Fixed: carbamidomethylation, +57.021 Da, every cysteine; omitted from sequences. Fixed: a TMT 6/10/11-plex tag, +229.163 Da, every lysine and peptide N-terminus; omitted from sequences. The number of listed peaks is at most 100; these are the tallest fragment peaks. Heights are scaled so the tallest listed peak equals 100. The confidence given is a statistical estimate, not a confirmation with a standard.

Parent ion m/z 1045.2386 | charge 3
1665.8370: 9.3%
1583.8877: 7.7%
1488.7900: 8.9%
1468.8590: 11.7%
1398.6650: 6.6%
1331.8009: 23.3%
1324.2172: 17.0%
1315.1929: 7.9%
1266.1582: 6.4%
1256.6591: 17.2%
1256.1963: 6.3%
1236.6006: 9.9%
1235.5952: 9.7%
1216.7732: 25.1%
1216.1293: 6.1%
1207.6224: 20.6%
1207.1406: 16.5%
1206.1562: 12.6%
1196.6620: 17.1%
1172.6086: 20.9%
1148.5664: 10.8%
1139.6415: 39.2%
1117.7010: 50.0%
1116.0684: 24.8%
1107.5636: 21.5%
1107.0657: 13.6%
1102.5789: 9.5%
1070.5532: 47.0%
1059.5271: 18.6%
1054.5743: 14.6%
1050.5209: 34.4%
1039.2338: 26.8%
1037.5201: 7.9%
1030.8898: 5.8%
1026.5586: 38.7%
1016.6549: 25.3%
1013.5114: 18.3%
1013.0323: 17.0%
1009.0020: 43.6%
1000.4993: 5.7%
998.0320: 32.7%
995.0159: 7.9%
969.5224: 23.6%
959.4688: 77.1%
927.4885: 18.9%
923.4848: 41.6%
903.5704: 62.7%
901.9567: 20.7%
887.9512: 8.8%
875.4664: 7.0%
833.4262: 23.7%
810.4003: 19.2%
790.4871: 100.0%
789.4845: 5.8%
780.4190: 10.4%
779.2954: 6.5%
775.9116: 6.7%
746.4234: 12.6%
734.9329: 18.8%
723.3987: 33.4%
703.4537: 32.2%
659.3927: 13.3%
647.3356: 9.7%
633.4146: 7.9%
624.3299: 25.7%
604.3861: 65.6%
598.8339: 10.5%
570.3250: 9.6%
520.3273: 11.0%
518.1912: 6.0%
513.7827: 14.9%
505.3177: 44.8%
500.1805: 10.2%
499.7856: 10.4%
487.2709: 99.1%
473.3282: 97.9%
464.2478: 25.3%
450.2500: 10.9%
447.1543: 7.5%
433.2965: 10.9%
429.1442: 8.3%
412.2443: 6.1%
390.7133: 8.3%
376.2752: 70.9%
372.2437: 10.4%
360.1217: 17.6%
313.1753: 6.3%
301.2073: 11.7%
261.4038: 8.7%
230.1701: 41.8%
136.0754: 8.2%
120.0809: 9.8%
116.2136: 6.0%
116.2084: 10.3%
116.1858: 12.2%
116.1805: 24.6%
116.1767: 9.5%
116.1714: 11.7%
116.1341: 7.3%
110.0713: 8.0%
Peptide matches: {"AADHVGFVLGPEQDHDVTLLSVVEK": "99%"}
Theoretical neutral mass: 3132.6861 Da
Bond coverage: 22 of 24
Protein match: Universal stress protein (DQK91_04860, A0A6P1ZK66)
Position in protein: 155-179
Protein's organism: Oceanidesulfovibrio marinus
Neutral mass: 3132.694 Da
Order not fixed by the main ion series: P11-Q13
Peak annotations: imm(H) = 110.07, imm(F) = 120.08, intact tag = 230.17, b(1) = 301.21, b(2) = 372.24, y(1) = 376.28, b(6)^2 = 390.71, b(7)^2 = 464.25, b(3) = 487.27, y(2) = 505.32, b(8)^2 = 513.78, b(9)^2 = 570.33, b(10)^2 = 598.83, y(3) = 604.39, b(4) = 624.33, y(4) = 703.45, b(5) = 723.40, y(11)^2 = 734.93, b(13)^2 = 775.91, b(6) = 780.42, y(5) = 790.49, b(14)^2 = 833.43, b(15)^2 = 901.96, y(6) = 903.57, b(7) = 927.49, b(16)^2 = 959.47, y(15)^2 = 969.52, y(16)^2 = 998.03, b(17)^2 = 1009.00, y(7) = 1016.65, b(8) = 1026.56, prec-H2O^3 = 1039.23, b(18)-H2O^2 = 1050.52, y(17)^2 = 1054.57, b(18)^2 = 1059.53, b(19)-H2O^2 = 1107.07, b(19)-NH3^2 = 1107.56, b(19)^2 = 1116.07, y(8) = 1117.70, b(9) = 1139.64, b(20)^2 = 1172.61, b(10) = 1196.66, y(20)^2 = 1206.16, b(21)-NH3^2 = 1207.62, b(21)^2 = 1216.13, y(9) = 1216.77, b(22)-H2O^2 = 1256.66, b(23)^2 = 1315.19, y(22)^2 = 1324.22, y(10) = 1331.80, y(11) = 1468.86, y(12) = 1583.89, b(14) = 1665.84

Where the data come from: Origin (species): Oceanidesulfovibrio marinus. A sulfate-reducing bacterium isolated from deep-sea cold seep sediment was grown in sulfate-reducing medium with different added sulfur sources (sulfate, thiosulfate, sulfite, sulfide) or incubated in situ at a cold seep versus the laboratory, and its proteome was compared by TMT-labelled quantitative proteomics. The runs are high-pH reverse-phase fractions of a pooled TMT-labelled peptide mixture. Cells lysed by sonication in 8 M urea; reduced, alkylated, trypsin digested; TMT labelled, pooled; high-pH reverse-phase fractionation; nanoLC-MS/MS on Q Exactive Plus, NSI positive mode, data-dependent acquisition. Sample conditions: run type: fraction series; strain: CS1; material: cells. Protease used: trypsin. Acquisition: HCD on Q Exactive Plus.